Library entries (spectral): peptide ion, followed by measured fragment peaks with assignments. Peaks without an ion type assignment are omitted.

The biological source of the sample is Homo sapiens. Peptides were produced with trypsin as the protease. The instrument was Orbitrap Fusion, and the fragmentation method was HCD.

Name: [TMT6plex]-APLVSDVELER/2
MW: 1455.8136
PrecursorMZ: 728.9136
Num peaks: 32
158.092 23 y1-NH3
175.119 271 y1
183.149 45 internal PL-CO
211.144 59 internal PL
230.170 507 intact tag
243.134 26 internal EL
273.212 343 a1
287.135 38 y2-NH3
301.207 659 b1
400.219 34 y3-NH3
417.246 114 y3
511.344 103 b3
512.273 36 internal PLVSD
546.288 26 y4
578.815 35 y10^2
582.417 23 a4
610.412 96 b4
645.358 386 y5
697.444 27 b5
719.910 61 precursor-H2O^2
760.377 37 y6
812.472 352 b6
847.416 111 y7
911.540 70 b7
946.485 118 y8
1012.586 30 a8
1040.584 200 b8
1059.566 59 y9
1139.598 23 y10-NH3
1153.667 57 b9
1156.621 999 y10
1282.703 88 b10
Chance of being right: 0.99

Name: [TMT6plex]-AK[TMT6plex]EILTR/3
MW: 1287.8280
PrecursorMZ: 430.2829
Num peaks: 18
112.087 110 R-NH3 immonium
158.092 226 y1-NH3
175.119 999 y1
230.170 566 intact tag
259.140 185 y2-NH3
276.167 78 y2
301.208 88 b1
329.736 108 b2^2
389.251 115 y3
394.257 859 b3^2
424.281 137 precursor-H2O^3
450.800 918 b4^2
494.822 119 y6^2
502.336 237 y4
507.342 716 b5^2
548.861 112 b6-H2O^2
557.865 268 b6^2
631.381 156 y5
Chance of being right: 0.99

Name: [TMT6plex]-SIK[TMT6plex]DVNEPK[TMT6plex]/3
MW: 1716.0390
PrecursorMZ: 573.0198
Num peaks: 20
230.170 561 intact tag
317.202 141 b1
376.276 189 y1
451.790 999 b4^2
473.329 880 y2
501.323 168 b5^2
558.343 344 b6^2
567.017 226 precursor-H2O^3
567.348 375 precursor-NH3^3
602.373 109 y3
622.867 615 b7^2
644.388 137 y7^2
671.396 73 b8^2
700.931 72 y8^2
701.433 83 y8^2 isotope
716.415 226 y4
815.484 355 y5
902.574 84 b4
930.517 88 y6
1244.726 116 b7
Chance of being right: 0.99

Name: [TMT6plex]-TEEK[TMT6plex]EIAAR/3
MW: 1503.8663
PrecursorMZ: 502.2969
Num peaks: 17
158.092 143 y1-NH3
175.119 752 y1
229.129 160 y2-NH3
230.170 689 intact tag
430.277 216 y4
458.793 136 y6^2
460.259 131 b2
473.784 179 b4^2
496.293 231 precursor-H2O^3
523.315 218 y7^2
538.305 999 b5^2
587.835 95 y8^2
588.338 139 y8^2 isotope
589.302 106 b3
594.848 405 b6^2
630.367 825 b7^2
665.884 596 b8^2
Chance of being right: 0.99

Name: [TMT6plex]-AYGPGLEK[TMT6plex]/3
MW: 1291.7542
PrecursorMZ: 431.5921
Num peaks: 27
102.055 46 E immonium
136.076 16 Y immonium
155.081 27 internal GP
215.139 26 internal LE-CO
230.170 223 intact tag
243.134 11 internal LE
244.157 76 y2-H2O^2
273.212 73 a1
301.207 183 b1
359.249 12 y1-NH3
376.275 644 y1
386.741 15 y5^2
425.589 14 precursor-H2O^3
436.276 62 a2
464.271 243 b2
487.308 171 y2-H2O
493.297 50 a3
505.318 769 y2
521.292 999 b3
618.345 48 b4
618.403 92 y3
647.372 182 a5
657.417 34 y4-H2O
675.366 819 b5
675.425 214 y4
760.456 66 a6
788.450 44 b6
Chance of being right: 0.99